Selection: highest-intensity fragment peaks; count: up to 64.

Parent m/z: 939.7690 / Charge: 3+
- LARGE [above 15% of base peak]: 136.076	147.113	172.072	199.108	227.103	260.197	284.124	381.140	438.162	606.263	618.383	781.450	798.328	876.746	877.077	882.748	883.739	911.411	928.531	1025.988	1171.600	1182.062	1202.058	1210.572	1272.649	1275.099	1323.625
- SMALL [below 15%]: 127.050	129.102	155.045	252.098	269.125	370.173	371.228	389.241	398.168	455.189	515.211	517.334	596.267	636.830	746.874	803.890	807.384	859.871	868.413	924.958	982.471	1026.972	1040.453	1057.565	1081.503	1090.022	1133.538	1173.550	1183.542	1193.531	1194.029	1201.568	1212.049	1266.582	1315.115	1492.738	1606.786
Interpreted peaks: y1-H2O at 129.102, imm. Y at 136.076, y1 at 147.113, b2-NH3 at 155.045, b2 at 172.072, PE-CO internal at 199.108, PE internal at 227.103, b3-NH3 at 252.098, y2 at 260.197, b3 at 269.125, PEG internal at 284.124, a4 at 370.173, y3-H2O at 371.228, b4-NH3 at 381.140, y3 at 389.241, b4 at 398.168, b5-NH3 at 438.162, b5 at 455.189, PSQSD internal at 515.211, y4 at 517.334, PEGPSQ internal at 596.267, y5 at 618.383, y10²⁺ at 636.830, y12²⁺ at 746.874, y6 at 781.450, y13²⁺ at 803.890, y14²⁺ at 868.413, y23³⁺ at 882.748, y15²⁺ at 924.958, y7 at 928.531, y16²⁺ at 982.471, y17²⁺ at 1025.988, y8 at 1057.565, y18-NH3²⁺ at 1081.503, y18²⁺ at 1090.022, y19²⁺ at 1133.538, y9 at 1171.600, y20-NH3²⁺ at 1173.550, y20²⁺ at 1182.062, b12-H2O at 1193.531, y21-H2O²⁺ at 1201.568, y21-NH3²⁺ at 1202.058, y21²⁺ at 1210.572, y22-NH3²⁺ at 1266.582, y10 at 1272.649, y22²⁺ at 1275.099, y23-NH3²⁺ at 1315.115, y23²⁺ at 1323.625, y12 at 1492.738, y13 at 1606.786
Proposed sequence: GNPEGPSQSDIENGYTNEFYTKEIK (99%)
Mods: none; Elemental formula: C122H181N31O46; Precursor mass error: +2.7 ppm; Bond coverage: 22 of 24; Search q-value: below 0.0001; Protein match: Cytochrome c class I (Celly_1856, F0RCI2); Taxon: Cellulophaga lytica

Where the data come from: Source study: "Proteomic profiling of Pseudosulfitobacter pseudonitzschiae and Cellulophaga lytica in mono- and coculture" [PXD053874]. The study covers Cellulophaga lytica and Pseudosulfitobacter pseudonitzschiae. Sample details: material: cells from agar colonies; medium: RMAR agar (1.2% agar). Digestion: trypsin. The peptide ions were fragmented by HCD; the mass spectrometer was Orbitrap Exploris 480.